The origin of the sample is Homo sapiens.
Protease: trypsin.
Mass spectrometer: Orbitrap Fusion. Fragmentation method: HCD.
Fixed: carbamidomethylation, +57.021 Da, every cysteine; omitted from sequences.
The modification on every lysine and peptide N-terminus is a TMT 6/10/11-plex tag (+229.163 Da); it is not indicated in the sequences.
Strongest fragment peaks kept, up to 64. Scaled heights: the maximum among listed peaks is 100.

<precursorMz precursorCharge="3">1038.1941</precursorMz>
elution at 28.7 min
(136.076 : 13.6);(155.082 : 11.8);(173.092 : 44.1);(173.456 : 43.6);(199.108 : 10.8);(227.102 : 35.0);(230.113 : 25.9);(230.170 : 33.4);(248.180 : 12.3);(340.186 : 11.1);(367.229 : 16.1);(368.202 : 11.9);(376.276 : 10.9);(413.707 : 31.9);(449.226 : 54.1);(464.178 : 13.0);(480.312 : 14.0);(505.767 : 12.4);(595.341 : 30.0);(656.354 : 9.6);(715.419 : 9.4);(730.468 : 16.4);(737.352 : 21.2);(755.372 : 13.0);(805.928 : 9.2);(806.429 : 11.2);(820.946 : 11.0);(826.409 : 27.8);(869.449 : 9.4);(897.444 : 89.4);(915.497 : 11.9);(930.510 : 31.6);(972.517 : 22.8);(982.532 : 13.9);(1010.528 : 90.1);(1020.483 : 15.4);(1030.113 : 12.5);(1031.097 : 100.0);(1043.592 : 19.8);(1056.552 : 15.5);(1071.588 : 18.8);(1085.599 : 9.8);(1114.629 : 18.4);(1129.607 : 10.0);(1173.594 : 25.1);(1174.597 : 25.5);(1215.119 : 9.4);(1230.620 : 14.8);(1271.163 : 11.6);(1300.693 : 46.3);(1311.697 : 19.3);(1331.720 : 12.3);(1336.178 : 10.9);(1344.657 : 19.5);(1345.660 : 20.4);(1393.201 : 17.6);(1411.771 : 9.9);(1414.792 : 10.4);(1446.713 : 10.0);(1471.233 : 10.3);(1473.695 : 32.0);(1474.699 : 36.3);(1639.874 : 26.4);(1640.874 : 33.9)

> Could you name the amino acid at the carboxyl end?
Glycine, i.e. G.

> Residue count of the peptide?
Number of residues: 25.

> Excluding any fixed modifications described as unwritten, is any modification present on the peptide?
Nope.

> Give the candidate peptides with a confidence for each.
  HIDCAAIYGNEPEIGEALKEDVGPG (secure)

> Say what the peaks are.
173.09 y2 +PG
230.11 y3 +G
930.51 y7
1043.59 y8 +L
1114.63 y9 +A
1300.69 y11 +GE
1639.87 y14 +PEI
367.23 b1 +H
480.31 b2 +I
595.34 b3 +D
755.37 b4 +C
826.41 b5 +A
413.71 b5(2+)
897.44 b6 +A
449.23 b6(2+)
1010.53 b7 +I
505.77 b7(2+)
1173.59 b8 +Y
1230.62 b9 +G
1344.66 b10 +N
1473.70 b11 +E
737.35 b11(2+)
155.08 y2-H2O
869.45 a6
982.53 a7
199.11 internal EP-CO
227.10 internal EP
340.19 internal PEI
464.18 internal YGNE
715.42 internal LKED
136.08 imm(Y)
230.17 tag ion
1174.60 b8 M+1
1345.66 b10 M+1
1474.70 b11 M+1
1640.87 y14 M+1

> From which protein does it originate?
Aldo-keto reductase family 1 member A1 (AKR1A1, P14550), residues 43 to 67.